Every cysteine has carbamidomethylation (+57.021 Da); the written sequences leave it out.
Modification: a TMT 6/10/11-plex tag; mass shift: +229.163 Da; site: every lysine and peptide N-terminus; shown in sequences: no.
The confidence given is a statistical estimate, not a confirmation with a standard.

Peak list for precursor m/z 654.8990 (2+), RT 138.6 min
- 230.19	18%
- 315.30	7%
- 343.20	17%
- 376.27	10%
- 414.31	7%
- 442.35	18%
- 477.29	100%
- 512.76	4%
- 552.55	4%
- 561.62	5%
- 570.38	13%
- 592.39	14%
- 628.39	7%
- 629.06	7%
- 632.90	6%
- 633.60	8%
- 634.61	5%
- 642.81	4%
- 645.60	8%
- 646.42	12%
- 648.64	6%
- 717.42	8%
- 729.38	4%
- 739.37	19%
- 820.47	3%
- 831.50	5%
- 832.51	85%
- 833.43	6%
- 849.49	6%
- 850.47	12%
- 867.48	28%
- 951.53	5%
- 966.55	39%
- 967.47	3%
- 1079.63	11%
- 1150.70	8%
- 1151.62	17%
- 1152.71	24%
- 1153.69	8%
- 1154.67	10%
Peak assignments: 477.29 (y(2)+); 832.51 (b(5)+); 966.55 (y(6)+); 867.48 (y(5)+); 739.37 (y(4)+); 442.35 (b(2)+); 343.20 (b(1)+); 592.39 (y(3)+); 570.38 (b(3)+); 850.47 (y(5)-NH3+); 376.27 (y(1)+); 717.42 (b(4)+); 315.30 (a(1)+); 414.31 (a(2)+); 833.43 (b(5)+ 13C); 849.49 (y(5)-H2O+); 967.47 (y(6)+ 13C)
Likeliest peptide: LVQFDTK - 0.99
Mods: only the fixed ones; Molecular formula: C55[13C]8H103N11[15N]2O16; Calculated monoisotopic mass: 1307.7855 Da; Explained intensity: 67%; Cleavages seen: 6 of 6; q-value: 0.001; Protein: Mitochondrial amidoxime reducing component 2 (Mtarc2, O88994); Position in protein: 179-185; Measured neutral mass: 1307.783 Da

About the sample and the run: Species of origin: Rattus norvegicus. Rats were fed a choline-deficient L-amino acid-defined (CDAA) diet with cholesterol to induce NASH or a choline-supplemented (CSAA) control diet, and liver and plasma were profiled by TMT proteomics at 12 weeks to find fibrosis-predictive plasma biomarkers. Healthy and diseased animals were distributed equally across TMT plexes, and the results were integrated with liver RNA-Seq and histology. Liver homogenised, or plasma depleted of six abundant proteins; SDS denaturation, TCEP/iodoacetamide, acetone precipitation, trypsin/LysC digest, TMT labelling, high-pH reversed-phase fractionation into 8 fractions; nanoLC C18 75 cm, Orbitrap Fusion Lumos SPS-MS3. The sample: strain: Han Wistar (RjHan:WI); time: 12 weeks on diet; diet: CDAA and CSAA animals mixed in one TMT plex. Digestion was done with trypsin. The peptide ions were fragmented by CID; the mass spectrometer was Orbitrap Fusion Lumos. The fragment scans are low resolution (about ±0.5 m/z).